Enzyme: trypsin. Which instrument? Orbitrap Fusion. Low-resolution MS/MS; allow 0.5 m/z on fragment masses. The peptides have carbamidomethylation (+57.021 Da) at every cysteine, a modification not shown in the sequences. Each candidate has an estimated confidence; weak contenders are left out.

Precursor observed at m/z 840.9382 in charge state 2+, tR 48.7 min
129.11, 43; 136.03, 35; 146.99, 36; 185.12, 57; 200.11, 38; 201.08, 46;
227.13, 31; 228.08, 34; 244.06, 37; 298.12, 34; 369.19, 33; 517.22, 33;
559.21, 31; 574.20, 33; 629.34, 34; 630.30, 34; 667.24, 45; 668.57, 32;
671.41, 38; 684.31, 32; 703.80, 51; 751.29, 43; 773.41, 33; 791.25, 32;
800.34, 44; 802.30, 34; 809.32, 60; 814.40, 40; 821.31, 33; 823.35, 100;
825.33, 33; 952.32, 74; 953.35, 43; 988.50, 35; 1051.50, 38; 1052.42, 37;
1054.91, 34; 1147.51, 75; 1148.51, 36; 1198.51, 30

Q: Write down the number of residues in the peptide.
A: A total of 16 residues.

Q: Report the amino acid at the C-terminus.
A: K, that is, lysine.

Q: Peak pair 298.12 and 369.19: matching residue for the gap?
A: Gap: 71.07 | Match: alanine (A) | Residue mass: 71.04

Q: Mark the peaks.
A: 146.99 (y1 +K), 667.24 (y6), 823.35 (y8 +GV), 952.32 (y9 +E), 1051.50 (y10 +V), 1198.51 (y11 +M(ox)), 185.12 (b2 +AL), 298.12 (b3 +I), 369.19 (b4 +A), 129.11 (y1-H2O), 953.35 (y9 iso1)

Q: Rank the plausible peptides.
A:
1. ALIANM(ox)VEGVTQGFSK [99%]

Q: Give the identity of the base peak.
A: m/z 823.35 represents y8, namely the last 8 residues (GVTQGFSK), charge 1+.

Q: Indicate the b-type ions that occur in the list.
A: b2, b3 and b4.